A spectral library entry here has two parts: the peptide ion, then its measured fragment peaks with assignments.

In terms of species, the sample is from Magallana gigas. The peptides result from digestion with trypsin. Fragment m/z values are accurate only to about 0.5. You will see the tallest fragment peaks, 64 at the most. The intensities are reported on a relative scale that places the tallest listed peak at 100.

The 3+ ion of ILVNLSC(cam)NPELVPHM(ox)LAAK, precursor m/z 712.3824
227.20 7 b2
440.36 6 b4
525.39 4
536.34 6 b5-NH3
553.43 10 b5
554.31 5 b5 isotope
566.40 6
611.63 6 y11^2
612.43 4
620.84 5
631.41 15
637.34 37 y17^3
640.46 6 b6
653.26 4
668.65 14 y12^2
674.09 7
677.14 8
678.31 10
680.13 5
682.72 5
686.30 6 y6
689.58 9
690.74 6
691.61 30
694.50 15
695.32 22
696.49 9
697.57 24
700.59 11
701.29 11
703.63 29
704.45 7
742.57 5
748.58 28 y13^2
749.47 8
783.48 28 y7
784.54 12 y7 isotope
792.13 100 y14^2
792.98 23
798.70 9
841.22 5
848.61 24 y15^2
849.53 8
854.95 4
868.45 5
874.19 6
882.61 5 y8
883.74 27
884.71 6
905.71 88 y16^2
906.52 23
919.18 6
932.03 5
946.67 9
947.75 51
948.62 18
955.22 84 y17^2
956.04 23
960.68 6
991.23 20
992.07 12
995.68 7 y9
996.61 9
1011.80 4
Match confidence: 99%

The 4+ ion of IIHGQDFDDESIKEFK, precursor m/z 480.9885
219.38 4
294.28 17 y2
332.87 12
342.70 4
356.98 4
376.40 5
383.71 6
392.40 27
397.64 5
406.47 9 b7^2
417.38 4
420.04 15 y10^3
431.69 8
440.93 20 y7^2
446.01 7
448.46 5
454.40 5
455.46 4
458.36 6
459.72 13
463.48 11
464.27 4
468.42 6
469.36 6
471.55 22
472.41 18
474.60 21
498.44 21 y8^2
504.46 4
512.41 5
521.39 12 b9^2 or a5
530.40 5
537.44 7
543.44 11 b14^3
546.96 5
549.32 5 b5
551.38 7 y4
555.95 100 y9^2
556.90 16
559.68 4
565.75 26 y14^3
577.97 14
578.93 5
582.62 5
592.02 8
597.67 20
601.47 8
603.59 70 y15^3
629.52 31 y10^2 or b11^2
630.42 6
638.36 5
656.46 5
664.39 15 y5 or b6
665.47 5
672.42 6
687.06 20 y11^2
698.40 4
713.36 8
729.51 5
750.18 5
758.18 5
771.44 6
772.50 4
779.63 5
Match confidence: 99%

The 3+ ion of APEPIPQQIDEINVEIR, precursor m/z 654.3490
417.28 23 y3
431.26 6 b8^2
469.27 14
470.25 6
486.39 6
506.34 7
508.26 45 b5
509.22 10 b5 isotope
516.12 16
541.16 9
550.74 7 y9^2
556.89 7
581.94 29
607.41 7
610.11 10 b11^2
619.40 6
620.42 6
621.54 7
628.55 9
630.35 35 y5
631.36 12 y5 isotope
637.10 7
637.97 6
641.44 7
642.12 11
642.95 7
645.00 6
645.94 13
666.50 8 b12^2
675.95 19
693.49 10
702.44 21
711.37 8
713.87 6
718.65 18
719.37 7
723.12 8
727.61 58 y12^2
728.49 8
743.46 12 y6
749.52 6
759.06 42
773.14 32 b14^2
773.99 6
782.18 6
791.19 16
796.97 100
823.43 9 y14-H2O^2
829.35 23
835.37 93
838.08 10
851.65 7
861.27 11 b8
872.41 11 y7
881.14 10
893.81 9 b16^2
894.76 11
895.64 9
938.37 6
944.51 9
974.47 6 b9
987.44 14 y8
1100.50 6 y9
1218.51 10 b11
Match confidence: 99%